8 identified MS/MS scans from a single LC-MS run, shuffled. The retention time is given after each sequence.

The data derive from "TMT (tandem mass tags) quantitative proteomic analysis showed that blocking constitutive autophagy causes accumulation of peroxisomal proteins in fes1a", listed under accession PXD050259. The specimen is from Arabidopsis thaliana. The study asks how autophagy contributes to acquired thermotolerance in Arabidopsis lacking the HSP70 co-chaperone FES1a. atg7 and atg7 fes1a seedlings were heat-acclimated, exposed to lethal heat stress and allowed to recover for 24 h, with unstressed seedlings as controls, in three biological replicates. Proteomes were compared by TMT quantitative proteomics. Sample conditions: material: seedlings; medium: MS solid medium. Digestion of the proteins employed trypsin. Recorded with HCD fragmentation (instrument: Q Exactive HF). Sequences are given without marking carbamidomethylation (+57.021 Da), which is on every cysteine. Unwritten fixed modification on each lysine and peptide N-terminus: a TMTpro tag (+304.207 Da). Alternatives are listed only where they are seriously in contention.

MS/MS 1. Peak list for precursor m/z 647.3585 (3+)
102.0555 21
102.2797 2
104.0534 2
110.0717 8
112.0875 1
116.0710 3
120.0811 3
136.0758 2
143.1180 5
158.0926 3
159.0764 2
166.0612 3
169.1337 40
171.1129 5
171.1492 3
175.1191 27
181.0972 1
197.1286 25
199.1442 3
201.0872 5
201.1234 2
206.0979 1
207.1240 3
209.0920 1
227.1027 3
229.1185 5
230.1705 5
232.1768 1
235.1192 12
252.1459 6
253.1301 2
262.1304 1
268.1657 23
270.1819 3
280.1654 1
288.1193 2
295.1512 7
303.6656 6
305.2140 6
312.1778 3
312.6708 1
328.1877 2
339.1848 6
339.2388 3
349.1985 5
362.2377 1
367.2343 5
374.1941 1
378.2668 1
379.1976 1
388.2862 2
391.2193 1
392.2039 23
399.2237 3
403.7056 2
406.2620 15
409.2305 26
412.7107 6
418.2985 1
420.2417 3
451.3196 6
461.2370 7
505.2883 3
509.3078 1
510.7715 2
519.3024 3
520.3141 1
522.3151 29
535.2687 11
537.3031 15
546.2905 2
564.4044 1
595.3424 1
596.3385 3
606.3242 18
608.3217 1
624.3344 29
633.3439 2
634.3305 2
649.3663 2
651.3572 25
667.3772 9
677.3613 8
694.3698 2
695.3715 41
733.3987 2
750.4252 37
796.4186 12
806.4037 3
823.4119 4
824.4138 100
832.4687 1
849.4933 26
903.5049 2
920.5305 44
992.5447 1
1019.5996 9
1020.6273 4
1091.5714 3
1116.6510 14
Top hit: TMSAEPVAVVELPHR (prob. 0.99)
Annotation:
175.1191,y_1
312.1778,y_2
409.2305,y_3
522.3151,y_4
651.3572,y_5
750.4252,y_6
849.4933,y_7
920.5305,y_8
1019.5996,y_9
1116.6510,y_10
406.2620,b_1
537.3031,b_2
624.3344,b_3
695.3715,b_4
824.4138,b_5
1091.5714,b_8
158.0926,y_1-NH3
295.1512,y_2-NH3
391.2193,y_3-H2O
392.2039,y_3-NH3
505.2883,y_4-NH3
633.3439,y_5-H2O
634.3305,y_5-NH3
733.3987,y_6-NH3
832.4687,y_7-NH3
903.5049,y_8-NH3
606.3242,b_3-H2O
677.3613,b_4-H2O
806.4037,b_5-H2O
378.2668,a_1
509.3078,a_2
596.3385,a_3
667.3772,a_4
796.4186,a_5
143.1180,internal VA-CO
159.0764,internal SA
169.1337,internal PV-CO
171.1129,internal VA
171.1492,internal VV-CO
197.1286,internal PV
199.1442,internal VV
201.0872,internal AE
201.1234,internal VE-CO
207.1240,internal PH-CO
209.0920,internal EP-H2O
227.1027,internal EP
229.1185,internal VE
235.1192,internal PH
268.1657,internal PVA
270.1819,internal VAV
288.1193,internal SAE
328.1877,internal VVE
367.2343,internal PVAV
399.2237,internal AVVE
595.3424,internal PVAVVE
102.0555,imm(E)
104.0534,imm(M)
110.0717,imm(H)
112.0875,imm(R-NH3)
305.2140,whole tag
Retention time: 57.5 min

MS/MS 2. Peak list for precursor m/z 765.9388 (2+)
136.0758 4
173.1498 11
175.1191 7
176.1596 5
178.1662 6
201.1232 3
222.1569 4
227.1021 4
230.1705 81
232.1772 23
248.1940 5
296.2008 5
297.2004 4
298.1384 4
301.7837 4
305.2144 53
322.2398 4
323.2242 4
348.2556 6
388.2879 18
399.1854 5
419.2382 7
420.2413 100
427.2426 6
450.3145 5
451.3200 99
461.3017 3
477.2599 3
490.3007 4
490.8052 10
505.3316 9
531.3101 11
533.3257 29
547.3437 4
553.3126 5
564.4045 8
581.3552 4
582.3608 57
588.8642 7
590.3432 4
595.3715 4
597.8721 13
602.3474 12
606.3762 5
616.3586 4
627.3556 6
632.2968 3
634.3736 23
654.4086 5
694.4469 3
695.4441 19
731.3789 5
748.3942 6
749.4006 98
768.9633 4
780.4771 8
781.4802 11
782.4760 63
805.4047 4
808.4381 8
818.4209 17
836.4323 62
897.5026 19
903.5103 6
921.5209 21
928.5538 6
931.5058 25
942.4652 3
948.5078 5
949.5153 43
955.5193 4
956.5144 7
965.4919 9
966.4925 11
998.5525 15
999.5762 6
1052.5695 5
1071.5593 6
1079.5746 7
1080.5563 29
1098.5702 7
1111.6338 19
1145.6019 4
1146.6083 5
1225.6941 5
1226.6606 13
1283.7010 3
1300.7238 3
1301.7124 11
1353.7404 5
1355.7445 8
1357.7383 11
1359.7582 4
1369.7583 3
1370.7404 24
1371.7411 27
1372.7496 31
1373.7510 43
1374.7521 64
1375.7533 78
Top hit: DLTDSLMK (prob. 0.99)
Annotation:
451.3200,y_1
582.3608,y_2
695.4441,y_3
782.4760,y_4
897.5026,y_5
998.5525,y_6
1111.6338,y_7
420.2413,b_1
533.3257,b_2
634.3736,b_3
749.4006,b_4
836.4323,b_5
949.5153,b_6
1080.5563,b_7
616.3586,b_3-H2O
818.4209,b_5-H2O
931.5058,b_6-H2O
505.3316,a_2
606.3762,a_3
808.4381,a_5
921.5209,a_6
201.1232,internal SL
305.2144,whole tag
Retention time: 64.0 min

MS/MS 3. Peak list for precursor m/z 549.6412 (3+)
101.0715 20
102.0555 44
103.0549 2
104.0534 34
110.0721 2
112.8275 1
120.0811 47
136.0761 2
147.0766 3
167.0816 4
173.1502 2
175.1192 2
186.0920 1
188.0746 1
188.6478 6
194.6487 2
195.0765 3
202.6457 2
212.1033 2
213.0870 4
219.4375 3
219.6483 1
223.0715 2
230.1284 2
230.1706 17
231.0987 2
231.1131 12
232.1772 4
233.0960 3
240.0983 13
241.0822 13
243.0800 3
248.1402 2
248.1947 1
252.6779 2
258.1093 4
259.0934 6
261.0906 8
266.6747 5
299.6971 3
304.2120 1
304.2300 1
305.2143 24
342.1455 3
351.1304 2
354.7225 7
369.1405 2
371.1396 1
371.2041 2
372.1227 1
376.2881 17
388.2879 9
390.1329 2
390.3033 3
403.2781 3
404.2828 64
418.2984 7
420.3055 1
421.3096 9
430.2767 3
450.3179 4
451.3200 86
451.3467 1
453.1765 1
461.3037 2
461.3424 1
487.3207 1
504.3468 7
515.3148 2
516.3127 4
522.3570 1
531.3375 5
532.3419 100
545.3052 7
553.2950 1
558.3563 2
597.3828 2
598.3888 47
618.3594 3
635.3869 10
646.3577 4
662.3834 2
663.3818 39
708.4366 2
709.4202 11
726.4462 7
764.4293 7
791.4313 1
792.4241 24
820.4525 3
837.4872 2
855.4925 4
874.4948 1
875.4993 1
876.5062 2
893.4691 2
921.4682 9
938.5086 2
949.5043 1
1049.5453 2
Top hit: VQMEEQFK (prob. 0.99)
Annotation:
451.3200,y_1
598.3888,y_2
299.6971,y_2(2+)
726.4462,y_3
855.4925,y_4
404.2828,b_1
532.3419,b_2
663.3818,b_3
792.4241,b_4
921.4682,b_5
708.4366,y_3-H2O
709.4202,y_3-NH3
837.4872,y_4-H2O
515.3148,b_2-NH3
646.3577,b_3-NH3
376.2881,a_1
504.3468,a_2
635.3869,a_3
764.4293,a_4
893.4691,a_5
231.0987,internal EE-CO
233.0960,internal ME-CO
240.0983,internal EQ-H2O
241.0822,internal EE-H2O
243.0800,internal ME-H2O
258.1093,internal EQ
259.0934,internal EE
261.0906,internal ME
372.1227,internal MEE-H2O
390.1329,internal MEE
101.0715,imm(Q)
102.0555,imm(E)
104.0534,imm(M)
120.0811,imm(F)
305.2143,whole tag
Retention time: 55.2 min

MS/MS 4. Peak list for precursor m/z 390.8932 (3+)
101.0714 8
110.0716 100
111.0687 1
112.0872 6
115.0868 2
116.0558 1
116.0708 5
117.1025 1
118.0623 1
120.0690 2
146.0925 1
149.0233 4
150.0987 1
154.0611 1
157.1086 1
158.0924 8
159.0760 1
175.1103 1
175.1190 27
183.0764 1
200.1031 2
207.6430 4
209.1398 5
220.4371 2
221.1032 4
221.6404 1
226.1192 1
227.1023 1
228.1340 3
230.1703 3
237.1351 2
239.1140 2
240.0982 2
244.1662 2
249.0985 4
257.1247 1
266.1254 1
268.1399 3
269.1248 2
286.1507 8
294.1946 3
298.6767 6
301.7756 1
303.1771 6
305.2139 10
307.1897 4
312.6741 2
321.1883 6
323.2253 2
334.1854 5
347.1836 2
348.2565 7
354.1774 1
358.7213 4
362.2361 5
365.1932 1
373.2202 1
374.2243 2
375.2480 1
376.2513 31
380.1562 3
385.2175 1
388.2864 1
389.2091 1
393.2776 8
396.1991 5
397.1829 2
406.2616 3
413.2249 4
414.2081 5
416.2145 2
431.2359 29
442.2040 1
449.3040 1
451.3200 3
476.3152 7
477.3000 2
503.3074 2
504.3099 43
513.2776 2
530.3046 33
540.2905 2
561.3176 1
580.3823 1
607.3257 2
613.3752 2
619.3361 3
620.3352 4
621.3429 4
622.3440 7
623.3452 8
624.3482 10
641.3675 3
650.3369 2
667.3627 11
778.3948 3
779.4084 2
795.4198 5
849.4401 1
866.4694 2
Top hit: AQHVQQR (prob. 0.99)
Annotation:
175.1190,y_1
303.1771,y_2
431.2359,y_3
530.3046,y_4
667.3627,y_5
334.1854,y_5(2+)
795.4198,y_6
376.2513,b_1
504.3099,b_2
641.3675,b_3
321.1883,b_3(2+)
157.1086,y_1-H2O
158.0924,y_1-NH3
286.1507,y_2-NH3
413.2249,y_3-H2O
414.2081,y_3-NH3
513.2776,y_4-NH3
650.3369,y_5-NH3
778.3948,y_6-NH3
624.3482,b_3-NH3
312.6741,b_3-NH3(2+)
348.2565,a_1
476.3152,a_2
613.3752,a_3
385.2175,prec-NH3(3+)
209.1398,internal HV-CO
228.1340,internal VQ
237.1351,internal HV
257.1247,internal QQ
266.1254,internal QH
365.1932,internal QHV
101.0714,imm(Q)
110.0716,imm(H)
112.0872,imm(R-NH3)
305.2139,whole tag
Retention time: 9.7 min

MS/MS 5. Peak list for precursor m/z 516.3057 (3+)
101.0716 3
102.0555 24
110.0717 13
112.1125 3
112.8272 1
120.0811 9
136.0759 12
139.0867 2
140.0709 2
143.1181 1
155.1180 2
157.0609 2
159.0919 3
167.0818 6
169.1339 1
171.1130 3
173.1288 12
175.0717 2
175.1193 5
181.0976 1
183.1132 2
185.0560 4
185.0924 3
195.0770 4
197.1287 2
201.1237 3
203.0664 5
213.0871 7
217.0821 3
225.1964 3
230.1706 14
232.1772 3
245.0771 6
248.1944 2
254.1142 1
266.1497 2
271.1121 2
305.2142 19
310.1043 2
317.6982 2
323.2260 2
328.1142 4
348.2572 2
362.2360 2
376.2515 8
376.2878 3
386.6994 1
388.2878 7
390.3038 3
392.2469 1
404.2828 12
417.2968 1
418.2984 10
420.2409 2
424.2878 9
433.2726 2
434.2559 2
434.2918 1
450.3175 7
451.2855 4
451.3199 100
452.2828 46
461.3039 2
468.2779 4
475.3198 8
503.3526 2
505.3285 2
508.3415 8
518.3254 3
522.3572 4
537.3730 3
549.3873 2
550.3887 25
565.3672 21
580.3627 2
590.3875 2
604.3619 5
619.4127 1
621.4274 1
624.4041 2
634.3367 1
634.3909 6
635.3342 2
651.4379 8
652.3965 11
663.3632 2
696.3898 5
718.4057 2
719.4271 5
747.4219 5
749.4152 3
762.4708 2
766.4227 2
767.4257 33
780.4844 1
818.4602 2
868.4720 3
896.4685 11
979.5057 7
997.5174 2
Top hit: FLSDETVK (prob. 0.99)
Annotation:
451.3199,y_1
550.3887,y_2
651.4379,y_3
780.4844,y_4
452.2828,b_1
565.3672,b_2
652.3965,b_3
767.4257,b_4
896.4685,b_5
997.5174,b_6
434.2918,y_1-NH3
762.4708,y_4-H2O
634.3909,b_3-H2O
749.4152,b_4-H2O
979.5057,b_6-H2O
424.2878,a_1
537.3730,a_2
624.4041,a_3
868.4720,a_5
173.1288,internal LS-CO
175.0717,internal SD-CO
183.1132,internal LS-H2O
185.0560,internal SD-H2O
201.1237,internal LS
203.0664,internal SD
217.0821,internal DE-CO
245.0771,internal DE
102.0555,imm(E)
120.0811,imm(F)
305.2142,whole tag
Retention time: 61.8 min

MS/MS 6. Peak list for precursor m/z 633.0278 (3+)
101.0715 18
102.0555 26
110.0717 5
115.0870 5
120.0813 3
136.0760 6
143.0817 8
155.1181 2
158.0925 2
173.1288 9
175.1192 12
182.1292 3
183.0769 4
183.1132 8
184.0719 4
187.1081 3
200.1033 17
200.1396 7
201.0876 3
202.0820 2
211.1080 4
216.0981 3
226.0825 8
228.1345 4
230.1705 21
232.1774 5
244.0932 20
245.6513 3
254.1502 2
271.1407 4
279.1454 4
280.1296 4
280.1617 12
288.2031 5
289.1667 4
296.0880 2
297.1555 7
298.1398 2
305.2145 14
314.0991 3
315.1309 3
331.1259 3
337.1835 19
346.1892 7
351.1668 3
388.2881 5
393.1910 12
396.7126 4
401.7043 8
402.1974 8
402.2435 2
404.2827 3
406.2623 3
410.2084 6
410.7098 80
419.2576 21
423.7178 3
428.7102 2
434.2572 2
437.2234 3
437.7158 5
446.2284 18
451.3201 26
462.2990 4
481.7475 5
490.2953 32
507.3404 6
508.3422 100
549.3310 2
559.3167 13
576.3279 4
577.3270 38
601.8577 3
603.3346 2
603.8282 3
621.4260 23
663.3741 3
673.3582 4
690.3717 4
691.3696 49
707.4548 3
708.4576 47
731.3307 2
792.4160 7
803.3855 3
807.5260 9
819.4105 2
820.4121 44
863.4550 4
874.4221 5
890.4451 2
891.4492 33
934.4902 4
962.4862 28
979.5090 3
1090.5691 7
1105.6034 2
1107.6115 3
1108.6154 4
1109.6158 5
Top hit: NASNEAAQVSIGK (prob. 0.99)
Annotation:
451.3201,y_1
508.3422,y_2
621.4260,y_3
708.4576,y_4
807.5260,y_5
419.2576,b_1
490.2953,b_2
577.3270,b_3
691.3696,b_4
820.4121,b_5
891.4492,b_6
962.4862,b_7
559.3167,b_3-H2O
673.3582,b_4-H2O
803.3855,b_5-NH3
874.4221,b_6-NH3
462.2990,a_2
549.3310,a_3
663.3741,a_4
792.4160,a_5
863.4550,a_6
934.4902,a_7
115.0870,internal AA-CO
143.0817,internal AA
183.0769,internal EA-H2O
184.0719,internal SN-H2O
187.1081,internal VS
200.1033,internal AQ
200.1396,internal QV-CO
201.0876,internal EA
202.0820,internal SN
216.0981,internal NE-CO
226.0825,internal NE-H2O
228.1345,internal QV
244.0932,internal NE
271.1407,internal AAQ
315.1309,internal NEA
331.1259,internal SNE
101.0715,imm(Q)
102.0555,imm(E)
305.2145,whole tag
Retention time: 43.3 min

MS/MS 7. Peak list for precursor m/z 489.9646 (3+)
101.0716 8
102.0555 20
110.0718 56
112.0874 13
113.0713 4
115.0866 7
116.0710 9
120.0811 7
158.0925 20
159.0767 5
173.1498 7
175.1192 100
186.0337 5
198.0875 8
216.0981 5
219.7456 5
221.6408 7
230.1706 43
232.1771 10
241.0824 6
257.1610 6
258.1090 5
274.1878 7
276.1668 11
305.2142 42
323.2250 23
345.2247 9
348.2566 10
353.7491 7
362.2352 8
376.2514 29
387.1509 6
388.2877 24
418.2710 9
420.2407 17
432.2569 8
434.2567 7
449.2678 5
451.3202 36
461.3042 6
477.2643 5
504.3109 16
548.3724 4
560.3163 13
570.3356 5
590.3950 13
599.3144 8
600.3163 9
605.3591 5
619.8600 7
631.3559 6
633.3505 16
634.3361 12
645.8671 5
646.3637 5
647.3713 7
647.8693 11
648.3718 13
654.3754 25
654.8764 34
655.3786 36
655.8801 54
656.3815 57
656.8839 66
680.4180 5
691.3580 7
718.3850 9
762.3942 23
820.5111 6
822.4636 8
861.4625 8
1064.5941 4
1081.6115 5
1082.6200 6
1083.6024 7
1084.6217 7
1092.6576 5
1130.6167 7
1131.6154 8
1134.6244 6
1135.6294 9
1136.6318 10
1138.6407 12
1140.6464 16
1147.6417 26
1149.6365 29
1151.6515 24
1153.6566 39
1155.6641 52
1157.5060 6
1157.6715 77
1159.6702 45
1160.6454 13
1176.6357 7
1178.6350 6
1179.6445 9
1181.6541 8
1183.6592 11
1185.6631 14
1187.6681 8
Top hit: AQEEVKR (prob. 0.98)
Annotation:
175.1192,y_1
353.7491,y_3(2+)
418.2710,y_4(2+)
376.2514,b_1
504.3109,b_2
633.3505,b_3
762.3942,b_4
861.4625,b_5
158.0925,y_1-NH3
590.3950,y_2-NH3
348.2566,a_1
605.3591,a_3
101.0716,imm(Q)
102.0555,imm(E)
112.0874,imm(R-NH3)
305.2142,whole tag
Retention time: 20.1 min

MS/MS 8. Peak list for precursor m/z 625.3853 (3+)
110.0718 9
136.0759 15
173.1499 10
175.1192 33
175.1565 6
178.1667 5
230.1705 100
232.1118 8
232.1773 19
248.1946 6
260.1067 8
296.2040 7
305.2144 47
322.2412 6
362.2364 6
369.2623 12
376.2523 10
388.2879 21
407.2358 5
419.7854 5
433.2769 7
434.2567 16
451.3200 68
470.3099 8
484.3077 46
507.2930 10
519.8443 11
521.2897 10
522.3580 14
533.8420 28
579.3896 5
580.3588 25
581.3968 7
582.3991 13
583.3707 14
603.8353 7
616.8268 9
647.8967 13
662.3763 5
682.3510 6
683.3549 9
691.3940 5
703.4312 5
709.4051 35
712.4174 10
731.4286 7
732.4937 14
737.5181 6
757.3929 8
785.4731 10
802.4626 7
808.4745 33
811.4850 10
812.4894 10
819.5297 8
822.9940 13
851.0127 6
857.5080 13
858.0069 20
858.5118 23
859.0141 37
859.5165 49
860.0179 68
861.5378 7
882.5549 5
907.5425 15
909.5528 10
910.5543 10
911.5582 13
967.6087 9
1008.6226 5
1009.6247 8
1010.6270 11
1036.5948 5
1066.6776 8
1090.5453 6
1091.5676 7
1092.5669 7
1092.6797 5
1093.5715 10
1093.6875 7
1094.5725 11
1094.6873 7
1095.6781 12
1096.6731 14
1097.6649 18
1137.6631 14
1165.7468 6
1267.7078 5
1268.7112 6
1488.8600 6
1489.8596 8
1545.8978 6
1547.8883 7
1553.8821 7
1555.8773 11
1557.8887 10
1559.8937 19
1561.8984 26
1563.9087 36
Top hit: KTEVVEEK (prob. 0.99)
Annotation:
451.3200,y_1
580.3588,y_2
709.4051,y_3
808.4745,y_4
907.5425,y_5
1036.5948,y_6
737.5181,b_1
369.2623,b_1(2+)
419.7854,b_2(2+)
967.6087,b_3
484.3077,b_3(2+)
1066.6776,b_4
533.8420,b_4(2+)
1165.7468,b_5
583.3707,b_5(2+)
647.8967,b_6(2+)
712.4174,b_7(2+)
691.3940,y_3-H2O
305.2144,whole tag
Retention time: 36.8 min